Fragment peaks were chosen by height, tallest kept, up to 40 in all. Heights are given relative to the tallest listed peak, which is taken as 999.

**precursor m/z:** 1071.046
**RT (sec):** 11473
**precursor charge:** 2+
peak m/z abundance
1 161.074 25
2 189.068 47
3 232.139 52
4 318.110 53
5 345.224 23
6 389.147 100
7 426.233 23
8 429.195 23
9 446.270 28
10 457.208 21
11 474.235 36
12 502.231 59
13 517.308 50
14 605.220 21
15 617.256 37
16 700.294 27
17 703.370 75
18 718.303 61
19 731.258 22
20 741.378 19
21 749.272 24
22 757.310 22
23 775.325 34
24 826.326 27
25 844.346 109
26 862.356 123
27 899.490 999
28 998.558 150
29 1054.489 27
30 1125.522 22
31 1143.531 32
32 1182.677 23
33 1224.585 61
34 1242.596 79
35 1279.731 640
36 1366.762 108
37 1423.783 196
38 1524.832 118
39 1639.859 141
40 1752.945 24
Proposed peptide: GMEALDTGSPIAVPVGEATLGR, high, 99%
PTMs: none
Molecular formula: C91H153N25O32S
Measured neutral mass: 2140.077 Da
Labelled peaks: 899.490 y9 | 1279.731 y13 | 1423.783 y15 | 998.558 y10 | 1639.859 y17 | 862.356 b9 | 1524.832 y16 | 844.346 b9-H2O | 1366.762 y14 | 389.147 b4 | 1242.596 b13 | 703.370 y7 | 1224.585 b13-H2O | 718.303 b7 | 502.231 b5 | 318.110 b3 | 232.139 y2 | 517.308 y5 | 189.068 b2 | 617.256 b6 | 474.235 a5 | 775.325 b8 | 1143.531 b12 | 446.270 y4 | 1054.489 b11-H2O | 700.294 b7-H2O | 161.074 a2 | 1752.945 y18 | 345.224 y3 | 1182.677 y12 | 429.195 internal EALD | 757.310 b8-H2O | 1125.522 b12-H2O

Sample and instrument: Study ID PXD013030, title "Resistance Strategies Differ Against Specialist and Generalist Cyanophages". The sample: organism: Synechococcus; treatment: cyanophage infection. Proteolysis: trypsin. Acquisition details: instrument Q Exactive, fragmentation HCD.